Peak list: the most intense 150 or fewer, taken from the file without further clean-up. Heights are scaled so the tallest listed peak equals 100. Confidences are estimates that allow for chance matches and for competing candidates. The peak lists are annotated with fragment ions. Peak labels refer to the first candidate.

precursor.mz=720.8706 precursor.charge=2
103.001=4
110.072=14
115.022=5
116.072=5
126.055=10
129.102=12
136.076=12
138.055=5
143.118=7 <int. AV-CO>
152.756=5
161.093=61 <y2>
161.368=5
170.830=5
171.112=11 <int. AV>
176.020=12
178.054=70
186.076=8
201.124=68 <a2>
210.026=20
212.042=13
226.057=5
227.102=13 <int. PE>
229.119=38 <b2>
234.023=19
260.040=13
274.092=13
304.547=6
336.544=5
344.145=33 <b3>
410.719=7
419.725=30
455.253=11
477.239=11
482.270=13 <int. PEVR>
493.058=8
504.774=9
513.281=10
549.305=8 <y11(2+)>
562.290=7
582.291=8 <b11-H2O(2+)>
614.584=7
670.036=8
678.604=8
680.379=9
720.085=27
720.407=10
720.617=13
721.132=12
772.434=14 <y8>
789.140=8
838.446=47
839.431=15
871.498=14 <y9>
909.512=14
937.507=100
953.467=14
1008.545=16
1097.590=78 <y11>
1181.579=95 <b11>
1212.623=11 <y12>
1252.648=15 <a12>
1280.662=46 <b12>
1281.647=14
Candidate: DLDPEVRPTSAVAA - high
PTMs: none; Theoretical neutral mass: 1439.7256 Da; Error: +0.7 ppm; Species: Homo sapiens; Neutral mass: 1439.727 Da; Order taken from the database: D1-L2, P4-E5, R7-A11

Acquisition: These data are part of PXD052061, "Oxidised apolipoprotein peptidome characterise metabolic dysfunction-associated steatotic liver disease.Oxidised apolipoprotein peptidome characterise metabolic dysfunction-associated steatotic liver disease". Biological source: Homo sapiens. Sample details: material: serum. There was no protease digestion in this experiment. Analysis was carried out on Q Exactive.